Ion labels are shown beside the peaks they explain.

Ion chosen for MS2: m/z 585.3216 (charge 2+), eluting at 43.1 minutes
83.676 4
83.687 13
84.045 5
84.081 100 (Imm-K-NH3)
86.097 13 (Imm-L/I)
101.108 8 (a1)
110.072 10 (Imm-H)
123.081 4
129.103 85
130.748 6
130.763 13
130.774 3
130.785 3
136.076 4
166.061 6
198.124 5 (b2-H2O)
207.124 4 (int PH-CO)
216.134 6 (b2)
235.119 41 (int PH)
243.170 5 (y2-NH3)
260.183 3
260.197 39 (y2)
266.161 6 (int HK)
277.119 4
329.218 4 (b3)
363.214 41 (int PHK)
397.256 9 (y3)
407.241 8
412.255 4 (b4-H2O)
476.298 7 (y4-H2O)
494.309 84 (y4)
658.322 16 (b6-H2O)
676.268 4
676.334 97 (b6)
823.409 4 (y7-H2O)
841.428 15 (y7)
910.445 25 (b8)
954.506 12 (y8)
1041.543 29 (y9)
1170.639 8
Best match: KSLTMDPHKL, 99%
Chemical formula: C51H88N14O15S; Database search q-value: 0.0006; Protein: Protein MTSS 1 (MTSS1, O43312); Protein's organism: Homo sapiens

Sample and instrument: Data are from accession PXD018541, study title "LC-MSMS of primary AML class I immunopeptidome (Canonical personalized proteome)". Sampled organism(s): Homo sapiens. No protease digestion was performed before the peptides were measured. The data come from Q Exactive HF.